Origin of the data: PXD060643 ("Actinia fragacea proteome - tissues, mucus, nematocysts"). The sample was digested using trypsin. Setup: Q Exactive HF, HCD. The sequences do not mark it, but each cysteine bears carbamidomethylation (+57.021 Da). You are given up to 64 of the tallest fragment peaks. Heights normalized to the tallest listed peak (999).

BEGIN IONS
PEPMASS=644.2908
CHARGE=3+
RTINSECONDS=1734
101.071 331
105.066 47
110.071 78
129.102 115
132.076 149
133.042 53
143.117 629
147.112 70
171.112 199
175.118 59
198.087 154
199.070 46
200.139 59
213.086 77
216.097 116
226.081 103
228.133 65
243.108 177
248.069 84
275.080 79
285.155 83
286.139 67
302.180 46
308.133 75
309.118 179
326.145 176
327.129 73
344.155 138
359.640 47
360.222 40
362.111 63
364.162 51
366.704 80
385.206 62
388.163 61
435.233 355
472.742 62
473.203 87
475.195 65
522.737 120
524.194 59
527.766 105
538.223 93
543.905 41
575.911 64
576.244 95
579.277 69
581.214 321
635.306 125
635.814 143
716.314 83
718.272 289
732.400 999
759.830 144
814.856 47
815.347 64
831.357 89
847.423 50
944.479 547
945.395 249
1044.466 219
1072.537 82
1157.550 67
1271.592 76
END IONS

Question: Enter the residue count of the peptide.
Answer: 17 residues.

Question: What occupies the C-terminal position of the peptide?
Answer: Lysine [K].

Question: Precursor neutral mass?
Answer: 1929.851 Da, found by subtracting 1.00728 from the m/z and multiplying the difference by 3.

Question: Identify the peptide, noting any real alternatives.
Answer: GLNQSCNLVNLHGCGCK
Chance of being right: 0.99

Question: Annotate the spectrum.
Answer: y1 = 147.11, y3 = 364.16, y4 = 524.19, y5 = 581.21, y6 = 718.27, y6(2+) = 359.64, y7 = 831.36, y8 = 945.40, y8(2+) = 473.20, y9 = 1044.47, y9(2+) = 522.74, y10 = 1157.55, y10(2+) = 579.28, y11 = 1271.59, y12(2+) = 716.31, y13(2+) = 759.83, b2 = 171.11, b3 = 285.16, y1-H2O = 129.10, y14-H2O(2+) = 814.86, y14-NH3(2+) = 815.35, a2 = 143.12, GCG internal = 275.08, SCN internal = 362.11, CNL internal = 388.16, SCNL internal = 475.20, Imm-Q = 101.07, Imm-H = 110.07, Imm-C(cam) = 133.04

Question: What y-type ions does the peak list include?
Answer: y1, y3, y4, y5, y6, y7, y8, y9, y10, y11, y12 and y13.

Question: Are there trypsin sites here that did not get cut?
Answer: No missed cleavages.

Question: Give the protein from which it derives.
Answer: Uncharacterized protein LOC116296196 (LOC116296196, A0A6P8HXH3, Actinia tenebrosa), residues 57 to 73.